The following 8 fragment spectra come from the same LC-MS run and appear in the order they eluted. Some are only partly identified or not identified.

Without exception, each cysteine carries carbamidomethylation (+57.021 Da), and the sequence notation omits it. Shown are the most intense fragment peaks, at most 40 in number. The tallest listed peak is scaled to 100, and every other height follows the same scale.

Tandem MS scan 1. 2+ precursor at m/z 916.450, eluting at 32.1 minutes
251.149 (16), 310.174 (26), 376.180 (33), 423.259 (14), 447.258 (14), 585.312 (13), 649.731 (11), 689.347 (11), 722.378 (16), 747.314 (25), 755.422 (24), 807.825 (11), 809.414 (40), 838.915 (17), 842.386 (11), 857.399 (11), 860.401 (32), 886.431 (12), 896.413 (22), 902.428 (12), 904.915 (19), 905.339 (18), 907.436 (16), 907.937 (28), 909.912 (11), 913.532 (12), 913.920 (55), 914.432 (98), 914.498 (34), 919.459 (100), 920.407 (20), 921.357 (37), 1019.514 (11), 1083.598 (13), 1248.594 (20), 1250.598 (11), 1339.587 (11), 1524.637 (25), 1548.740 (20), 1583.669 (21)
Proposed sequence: unidentified

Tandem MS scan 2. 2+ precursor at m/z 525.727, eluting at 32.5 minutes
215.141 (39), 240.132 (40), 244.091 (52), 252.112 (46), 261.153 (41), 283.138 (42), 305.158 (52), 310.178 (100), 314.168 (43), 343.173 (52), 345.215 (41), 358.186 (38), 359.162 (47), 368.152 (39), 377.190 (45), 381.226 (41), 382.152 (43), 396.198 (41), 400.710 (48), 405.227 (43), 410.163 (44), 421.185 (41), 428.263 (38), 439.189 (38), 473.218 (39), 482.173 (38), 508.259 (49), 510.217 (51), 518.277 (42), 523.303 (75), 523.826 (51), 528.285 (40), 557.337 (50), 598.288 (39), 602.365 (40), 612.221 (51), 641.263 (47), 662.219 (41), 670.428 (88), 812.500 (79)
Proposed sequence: unidentified

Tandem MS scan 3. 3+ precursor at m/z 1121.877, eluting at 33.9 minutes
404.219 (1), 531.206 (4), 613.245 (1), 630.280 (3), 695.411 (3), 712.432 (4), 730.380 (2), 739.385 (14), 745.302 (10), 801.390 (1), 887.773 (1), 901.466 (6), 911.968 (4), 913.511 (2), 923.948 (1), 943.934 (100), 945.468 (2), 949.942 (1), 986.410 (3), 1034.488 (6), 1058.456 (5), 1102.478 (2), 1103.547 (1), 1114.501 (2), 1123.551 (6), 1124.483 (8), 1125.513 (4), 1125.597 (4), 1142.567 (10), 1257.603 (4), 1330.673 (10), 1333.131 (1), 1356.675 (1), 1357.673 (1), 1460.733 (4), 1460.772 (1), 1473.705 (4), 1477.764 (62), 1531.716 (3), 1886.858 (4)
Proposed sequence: no confident match

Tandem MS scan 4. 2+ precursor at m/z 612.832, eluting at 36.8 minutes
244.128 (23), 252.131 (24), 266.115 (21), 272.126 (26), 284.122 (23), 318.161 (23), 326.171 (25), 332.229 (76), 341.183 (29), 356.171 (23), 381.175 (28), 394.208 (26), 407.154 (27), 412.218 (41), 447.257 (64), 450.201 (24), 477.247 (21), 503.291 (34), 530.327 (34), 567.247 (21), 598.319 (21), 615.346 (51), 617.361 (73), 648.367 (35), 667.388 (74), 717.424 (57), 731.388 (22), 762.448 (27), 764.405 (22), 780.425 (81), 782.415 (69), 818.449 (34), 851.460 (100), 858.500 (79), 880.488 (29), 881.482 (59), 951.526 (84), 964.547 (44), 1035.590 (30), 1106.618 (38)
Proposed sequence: M(+15.99)LLFKAMAQR
Confidence in the match: 0.45
Other contenders: none found
Fragment matches: 964.547 is y8 | 851.460 is b7

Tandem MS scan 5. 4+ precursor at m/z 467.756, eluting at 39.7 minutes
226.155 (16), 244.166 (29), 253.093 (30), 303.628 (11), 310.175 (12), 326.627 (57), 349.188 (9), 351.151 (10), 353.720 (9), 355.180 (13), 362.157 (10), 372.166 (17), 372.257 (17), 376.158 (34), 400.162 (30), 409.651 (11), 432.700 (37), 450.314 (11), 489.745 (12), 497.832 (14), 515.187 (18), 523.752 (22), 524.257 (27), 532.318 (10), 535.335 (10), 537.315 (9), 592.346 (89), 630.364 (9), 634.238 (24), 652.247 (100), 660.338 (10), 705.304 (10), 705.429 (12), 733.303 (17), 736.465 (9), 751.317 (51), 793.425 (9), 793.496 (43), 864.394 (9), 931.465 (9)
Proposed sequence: unknown

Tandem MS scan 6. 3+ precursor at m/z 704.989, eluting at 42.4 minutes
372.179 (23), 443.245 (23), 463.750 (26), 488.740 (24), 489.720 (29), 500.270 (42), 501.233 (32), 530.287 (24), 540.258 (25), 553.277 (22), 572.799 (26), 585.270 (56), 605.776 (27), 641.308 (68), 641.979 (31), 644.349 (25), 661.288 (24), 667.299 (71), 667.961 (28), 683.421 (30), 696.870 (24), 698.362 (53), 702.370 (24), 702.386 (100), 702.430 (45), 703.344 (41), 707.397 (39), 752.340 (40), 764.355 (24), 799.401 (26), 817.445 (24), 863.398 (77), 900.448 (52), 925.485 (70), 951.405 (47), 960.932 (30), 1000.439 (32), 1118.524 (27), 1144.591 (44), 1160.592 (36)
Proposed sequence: LPDDLDYYSMTTLSHEGR
Confidence in the match: 0.90
Other contenders: none found
Modifications: none; Formula: C91H137N23O33S; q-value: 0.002
Fragment matches: 585.270 is y5 | 698.362 is y6 | 799.401 is y7 | 900.448 is y8 | 1118.524 is y10 | 641.308 is y11++ | 1000.439 is y17++ | 960.932 is b17-H2O++

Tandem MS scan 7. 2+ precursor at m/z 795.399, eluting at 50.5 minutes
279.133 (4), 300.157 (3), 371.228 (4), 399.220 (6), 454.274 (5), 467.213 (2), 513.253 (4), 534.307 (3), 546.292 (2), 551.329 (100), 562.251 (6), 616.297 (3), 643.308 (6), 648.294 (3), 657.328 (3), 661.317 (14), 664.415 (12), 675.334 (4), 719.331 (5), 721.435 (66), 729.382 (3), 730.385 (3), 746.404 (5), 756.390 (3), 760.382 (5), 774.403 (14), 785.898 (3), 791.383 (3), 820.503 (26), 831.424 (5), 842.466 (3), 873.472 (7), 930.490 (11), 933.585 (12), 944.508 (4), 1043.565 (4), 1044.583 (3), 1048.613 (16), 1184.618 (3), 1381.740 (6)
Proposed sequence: unknown

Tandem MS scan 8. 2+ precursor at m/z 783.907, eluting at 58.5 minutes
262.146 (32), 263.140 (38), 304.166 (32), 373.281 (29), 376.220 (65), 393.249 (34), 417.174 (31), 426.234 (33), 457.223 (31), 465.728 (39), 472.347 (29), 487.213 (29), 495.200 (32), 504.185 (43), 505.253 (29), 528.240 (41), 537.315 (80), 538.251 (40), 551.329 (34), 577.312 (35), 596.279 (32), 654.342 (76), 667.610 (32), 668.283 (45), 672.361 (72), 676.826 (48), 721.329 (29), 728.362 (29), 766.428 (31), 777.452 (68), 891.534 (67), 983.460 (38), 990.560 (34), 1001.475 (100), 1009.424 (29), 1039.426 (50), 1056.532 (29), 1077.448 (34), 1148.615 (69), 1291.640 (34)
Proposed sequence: unassigned

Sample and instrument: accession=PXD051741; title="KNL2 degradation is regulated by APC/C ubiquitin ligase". Sample species: Arabidopsis thaliana. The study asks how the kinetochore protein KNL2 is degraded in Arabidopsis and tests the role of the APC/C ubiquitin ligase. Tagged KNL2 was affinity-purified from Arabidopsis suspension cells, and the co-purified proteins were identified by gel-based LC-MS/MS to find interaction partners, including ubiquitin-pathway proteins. Conditions of this sample: extract: IgG bead affinity purification, in-gel tryptic digest. The sample was digested using trypsin. Recorded on maXis.